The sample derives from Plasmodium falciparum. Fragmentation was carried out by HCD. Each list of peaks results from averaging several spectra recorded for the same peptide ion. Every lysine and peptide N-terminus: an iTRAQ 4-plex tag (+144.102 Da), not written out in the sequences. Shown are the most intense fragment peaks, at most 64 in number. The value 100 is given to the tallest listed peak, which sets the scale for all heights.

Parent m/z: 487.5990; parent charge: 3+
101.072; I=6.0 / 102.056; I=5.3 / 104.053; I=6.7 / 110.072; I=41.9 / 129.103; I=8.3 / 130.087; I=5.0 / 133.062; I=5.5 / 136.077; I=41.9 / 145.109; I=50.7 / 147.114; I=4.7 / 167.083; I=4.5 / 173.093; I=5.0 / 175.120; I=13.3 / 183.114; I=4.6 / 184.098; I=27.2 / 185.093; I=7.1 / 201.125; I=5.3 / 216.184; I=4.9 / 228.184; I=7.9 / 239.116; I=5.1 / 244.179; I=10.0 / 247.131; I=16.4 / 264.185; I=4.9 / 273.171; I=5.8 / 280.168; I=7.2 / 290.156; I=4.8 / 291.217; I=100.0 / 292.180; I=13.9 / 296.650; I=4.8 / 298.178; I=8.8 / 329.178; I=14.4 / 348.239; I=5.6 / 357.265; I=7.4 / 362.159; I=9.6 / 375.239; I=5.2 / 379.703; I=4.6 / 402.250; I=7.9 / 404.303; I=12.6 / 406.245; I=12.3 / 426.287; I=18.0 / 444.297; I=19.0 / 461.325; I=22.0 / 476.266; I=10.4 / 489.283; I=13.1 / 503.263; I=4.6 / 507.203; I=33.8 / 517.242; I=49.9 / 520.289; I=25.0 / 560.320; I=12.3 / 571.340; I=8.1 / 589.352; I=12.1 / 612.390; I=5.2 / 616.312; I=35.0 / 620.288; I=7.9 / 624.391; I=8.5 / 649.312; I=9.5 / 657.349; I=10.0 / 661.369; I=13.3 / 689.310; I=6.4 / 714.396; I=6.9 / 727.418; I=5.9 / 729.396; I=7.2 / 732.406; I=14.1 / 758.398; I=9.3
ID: QEDVIATANLSR
Confidence in the match: 99%
Molecular formula: C58[13C]3H105N18[15N]O22
Bond coverage: 9 of 11
Assigned peaks: {"101.072": "Q immonium", "102.056": "E immonium", "145.109": "whole tag", "175.120": "y1", "273.171": "b1", "375.239": "y3", "489.283": "y4", "517.242": "b3", "560.320": "y5", "616.312": "b4", "661.369": "y6", "714.396": "y7-H2O", "729.396": "b5", "732.406": "y7"}